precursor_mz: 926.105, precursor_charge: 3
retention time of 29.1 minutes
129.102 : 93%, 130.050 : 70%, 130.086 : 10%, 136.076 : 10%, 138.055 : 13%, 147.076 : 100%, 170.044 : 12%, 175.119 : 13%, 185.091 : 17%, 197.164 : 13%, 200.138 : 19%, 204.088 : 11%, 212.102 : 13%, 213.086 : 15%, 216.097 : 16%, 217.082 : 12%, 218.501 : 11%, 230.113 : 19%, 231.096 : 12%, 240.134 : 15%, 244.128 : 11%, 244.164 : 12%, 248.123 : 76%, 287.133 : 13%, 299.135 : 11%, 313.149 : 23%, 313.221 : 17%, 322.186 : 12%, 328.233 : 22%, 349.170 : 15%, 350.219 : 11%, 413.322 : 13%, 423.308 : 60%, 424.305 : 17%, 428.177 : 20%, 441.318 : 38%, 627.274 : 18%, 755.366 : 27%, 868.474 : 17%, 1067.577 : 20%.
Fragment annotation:
147.076 y1 +Q
248.123 y2 +T
349.170 y3 +T
200.138 b2 +KA
328.233 b3 +K
441.318 b4 +L
868.474 b9
1067.577 b11 +AQ
130.050 y1-NH3
230.113 y2-H2O
231.096 y2-NH3
423.308 b4-H2O
413.322 a4
216.097 internal-SQ
217.082 internal-ES
313.149 internal-PGSA
313.221 internal-AKL
428.177 internal-PGSAD
Putative peptide: KAKLPGSADAQKPMNGSGESEESQTTQ (0.90)
Modifications: none
Chemical formula: C112H186N34O46S
Matched intensity: 60%
Backbone bonds with an ion: 8 of 26
Measured neutral mass: 2775.293 Da
Residues whose order the peaks leave open: K1-A2, P5-D9, A10-Q11, K12-Q24

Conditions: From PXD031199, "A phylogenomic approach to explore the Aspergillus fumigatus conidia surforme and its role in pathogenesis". Peptides were produced with trypsin as the protease. The instrument in this experiment was Q Exactive HF.